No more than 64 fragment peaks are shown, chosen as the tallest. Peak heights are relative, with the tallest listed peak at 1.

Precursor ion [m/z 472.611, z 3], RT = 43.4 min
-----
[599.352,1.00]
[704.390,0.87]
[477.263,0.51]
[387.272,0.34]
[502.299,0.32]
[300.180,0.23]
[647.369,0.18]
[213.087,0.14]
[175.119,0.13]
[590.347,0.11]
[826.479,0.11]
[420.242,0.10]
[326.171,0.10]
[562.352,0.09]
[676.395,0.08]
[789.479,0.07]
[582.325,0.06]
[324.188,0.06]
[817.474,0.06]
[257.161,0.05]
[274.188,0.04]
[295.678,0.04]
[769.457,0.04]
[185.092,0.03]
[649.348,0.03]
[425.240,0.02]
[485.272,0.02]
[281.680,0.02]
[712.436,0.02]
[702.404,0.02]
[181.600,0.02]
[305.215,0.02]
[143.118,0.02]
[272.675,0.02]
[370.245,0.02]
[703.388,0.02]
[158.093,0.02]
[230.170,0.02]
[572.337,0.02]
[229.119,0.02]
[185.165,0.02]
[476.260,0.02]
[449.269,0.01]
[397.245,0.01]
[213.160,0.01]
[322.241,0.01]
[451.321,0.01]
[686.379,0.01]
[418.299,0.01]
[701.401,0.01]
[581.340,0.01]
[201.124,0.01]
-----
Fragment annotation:
175.12 y1
274.19 y2
387.27 y3
502.30 y4
599.35 y5
300.18 y5^2
712.44 y6
769.46 y7
826.48 y8
420.24 b1
477.26 b2
590.35 b3
647.37 b4
704.39 b5
817.47 b6
158.09 y1-NH3
257.16 y2-NH3
370.25 y3-NH3
485.27 y4-NH3
581.34 y5-H2O
582.33 y5-NH3
572.34 b3-H2O
686.38 b5-H2O
449.27 a2
562.35 a3
676.40 a5
789.48 a6
185.09 int. PD-CO
185.17 int. IV-CO
201.12 int. DI-CO
213.09 int. PD
213.16 int. IV
229.12 int. DI
326.17 int. LPD
425.24 int. PDIV
305.22 intact tag
Proposed sequence: (+304.21)-DGLGGLPDIVR
Match confidence: firm, 99%
Theoretical neutral mass: 1414.8105 Da | Share of listed intensity explained: 93% | Bonds covered: 10 of 10 | Protein: Ubiquitin carboxyl-terminal hydrolase 5 (Usp5, P56399) | Residues: 134-144 | Measured neutral mass: 1414.811 Da | Order not fixed by the main ion series: none

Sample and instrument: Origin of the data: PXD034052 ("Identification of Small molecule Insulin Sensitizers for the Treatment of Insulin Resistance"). The origin of the sample is Mus musculus. Recorded for this sample: multiplex: pooled TMTpro-16plex channels of mixed experimental conditions. Enzyme: trypsin. Instrument used: Orbitrap Eclipse. Fragmentation used: HCD.